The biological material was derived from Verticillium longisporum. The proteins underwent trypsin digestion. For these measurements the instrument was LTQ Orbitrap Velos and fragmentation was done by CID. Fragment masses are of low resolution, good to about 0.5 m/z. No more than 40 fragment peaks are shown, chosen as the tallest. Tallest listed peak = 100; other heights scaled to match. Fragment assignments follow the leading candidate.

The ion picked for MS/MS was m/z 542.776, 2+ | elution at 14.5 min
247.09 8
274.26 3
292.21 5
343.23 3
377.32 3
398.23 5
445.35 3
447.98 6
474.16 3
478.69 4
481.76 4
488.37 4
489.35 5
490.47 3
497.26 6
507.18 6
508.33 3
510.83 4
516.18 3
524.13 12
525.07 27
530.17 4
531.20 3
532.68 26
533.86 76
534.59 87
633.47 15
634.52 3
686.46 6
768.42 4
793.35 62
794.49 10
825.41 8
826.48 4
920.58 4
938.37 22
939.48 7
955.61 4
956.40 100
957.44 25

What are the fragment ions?
y5 at 445.35; y7 at 633.47; y8 at 793.35; y9 at 956.40; b2 at 292.21; b7 at 768.42; b8 at 825.41; b9 at 938.37; b2-H2O at 274.26; b9-H2O at 920.58; precursor-H2O++ at 533.86; y7 M+1 at 634.52; y8 M+1 at 794.49; b8 M+1 at 826.48; y9 M+1 at 957.44

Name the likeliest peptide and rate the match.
{"KYC(+57.02)TSGAGIK": "99%"}

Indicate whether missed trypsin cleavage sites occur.
Yes, 1; the enzyme did not cut after K1.

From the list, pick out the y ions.
y5, y7, y8 and y9.

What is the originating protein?
SCP domain-containing protein (BN1723_003699, A0A0G4M9I4), residues 165 to 174; the same sequence is also encoded elsewhere (other genes: 2).

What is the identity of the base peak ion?
The annotation at m/z 956.40 is y9, which stands for the last 9 residues (YCTSGAGIK), charge 1+.